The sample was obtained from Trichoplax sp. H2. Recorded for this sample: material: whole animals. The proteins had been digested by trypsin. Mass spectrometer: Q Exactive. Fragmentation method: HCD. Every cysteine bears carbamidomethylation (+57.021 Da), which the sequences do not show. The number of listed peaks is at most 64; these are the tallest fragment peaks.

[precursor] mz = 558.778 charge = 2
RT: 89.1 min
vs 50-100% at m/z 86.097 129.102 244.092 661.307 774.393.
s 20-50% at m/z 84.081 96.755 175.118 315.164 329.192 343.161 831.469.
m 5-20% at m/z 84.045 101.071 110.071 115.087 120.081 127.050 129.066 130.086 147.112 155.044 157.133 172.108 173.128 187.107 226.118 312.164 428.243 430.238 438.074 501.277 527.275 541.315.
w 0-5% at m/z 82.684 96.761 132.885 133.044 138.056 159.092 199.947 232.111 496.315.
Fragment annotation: y6 at 661.307 | imm(L/I) at 86.097 | b3 at 244.092 | y7 at 774.393 | a4 at 315.164 | y1 at 175.118 | y3 at 329.192 | b4 at 343.161 | b2 at 129.066 | y5 at 501.277 | a2 at 101.071 | y4 at 430.238 | y3-NH3 at 312.164 | imm(C(cam)) at 133.044
Possible sequences:
#1 GADVICATPGR 99%
PTMs: only the fixed ones
Formula: C45H77N15O16S
Cleavages seen: 8 of 10
From protein: RNA helicase (TRIADDRAFT_55837, B3RW01)
Residues: 211-221